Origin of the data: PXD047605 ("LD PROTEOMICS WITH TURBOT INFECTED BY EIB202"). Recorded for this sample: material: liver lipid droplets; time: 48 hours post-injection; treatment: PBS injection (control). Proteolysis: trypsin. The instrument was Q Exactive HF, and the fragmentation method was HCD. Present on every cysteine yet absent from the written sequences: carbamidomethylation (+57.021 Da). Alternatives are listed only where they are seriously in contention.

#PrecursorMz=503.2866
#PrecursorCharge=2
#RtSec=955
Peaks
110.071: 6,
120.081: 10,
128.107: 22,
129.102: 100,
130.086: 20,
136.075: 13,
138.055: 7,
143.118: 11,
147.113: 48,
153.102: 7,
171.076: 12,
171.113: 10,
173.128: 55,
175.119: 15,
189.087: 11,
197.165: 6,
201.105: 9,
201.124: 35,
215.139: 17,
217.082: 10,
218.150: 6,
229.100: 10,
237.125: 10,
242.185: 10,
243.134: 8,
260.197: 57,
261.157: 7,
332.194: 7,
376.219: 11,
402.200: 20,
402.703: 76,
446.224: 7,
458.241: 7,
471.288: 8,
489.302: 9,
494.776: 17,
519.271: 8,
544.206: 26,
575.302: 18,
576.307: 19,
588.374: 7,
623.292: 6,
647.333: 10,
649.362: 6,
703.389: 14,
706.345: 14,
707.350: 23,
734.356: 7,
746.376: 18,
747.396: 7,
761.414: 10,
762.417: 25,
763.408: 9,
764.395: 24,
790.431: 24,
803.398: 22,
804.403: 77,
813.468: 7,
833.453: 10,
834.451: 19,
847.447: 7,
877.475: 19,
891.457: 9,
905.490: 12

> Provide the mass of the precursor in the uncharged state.
The m/z less the proton mass (1.00728), all multiplied by 2, is 1004.559 Da.

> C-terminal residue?
The residue is lysine (K).

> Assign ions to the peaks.
y1 +K 147.113, y2 +L 260.197, y6 764.395, y7 +L 877.475, b2 +KL 242.185, b6 746.376, y1-H2O 129.102, y1-NH3 130.086, y4-NH3 471.288, y7-CH4SO 813.468, p-NH3^2 494.776

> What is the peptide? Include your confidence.
KLEM[Oxidation]LDLK
Est. probability: 0.98

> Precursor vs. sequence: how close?
The calculated m/z equals 503.2861; accordingly, the error equals +1.0 ppm.

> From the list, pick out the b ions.
b2 and b6.

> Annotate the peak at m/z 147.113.
It is y1 at m/z 147.113: the last residue (K), charge 1+.

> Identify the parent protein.
tRNA (uracil(54)-C(5))-methyltransferase (SMAX5B_018087, A0A2U9CDS3), residues 515 to 522; the same sequence is also encoded elsewhere (other genes: 3).